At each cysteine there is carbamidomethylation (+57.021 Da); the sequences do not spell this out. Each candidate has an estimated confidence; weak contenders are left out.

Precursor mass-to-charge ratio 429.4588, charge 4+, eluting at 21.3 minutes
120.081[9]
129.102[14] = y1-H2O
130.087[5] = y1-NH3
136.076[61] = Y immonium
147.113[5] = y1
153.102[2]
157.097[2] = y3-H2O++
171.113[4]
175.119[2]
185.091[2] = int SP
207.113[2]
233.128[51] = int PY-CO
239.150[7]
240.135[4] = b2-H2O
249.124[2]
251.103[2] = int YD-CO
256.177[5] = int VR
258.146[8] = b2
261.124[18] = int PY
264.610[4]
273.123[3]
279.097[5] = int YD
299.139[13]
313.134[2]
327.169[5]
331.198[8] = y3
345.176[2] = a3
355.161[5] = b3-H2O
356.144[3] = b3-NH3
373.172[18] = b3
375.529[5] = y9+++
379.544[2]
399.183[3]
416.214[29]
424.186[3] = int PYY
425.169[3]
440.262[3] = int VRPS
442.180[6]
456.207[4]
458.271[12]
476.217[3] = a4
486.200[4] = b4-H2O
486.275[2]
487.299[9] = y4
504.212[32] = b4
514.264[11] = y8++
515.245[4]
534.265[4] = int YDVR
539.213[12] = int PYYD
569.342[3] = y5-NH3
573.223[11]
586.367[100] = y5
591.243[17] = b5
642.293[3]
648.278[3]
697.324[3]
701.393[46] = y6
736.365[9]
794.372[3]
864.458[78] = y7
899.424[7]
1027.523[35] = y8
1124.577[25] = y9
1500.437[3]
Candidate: KEDMSPYYDVRPSK [0.99]
Modifications: none
Calculated mass: 1713.8032 Da
Matched intensity: 79%
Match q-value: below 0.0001
Taxon: Sordaria macrospora
Residues whose order the peaks leave open: K1-E2, P12-S13

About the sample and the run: The sample was obtained from Sordaria macrospora. The sample: strain: R19027 (wild type); genotype: wild type; genome: PRJNA391581; material: mycelium; time: 7 days; medium: BMM liquid medium; method: trypsin digestion, pH 8. Protein digestion was performed with trypsin.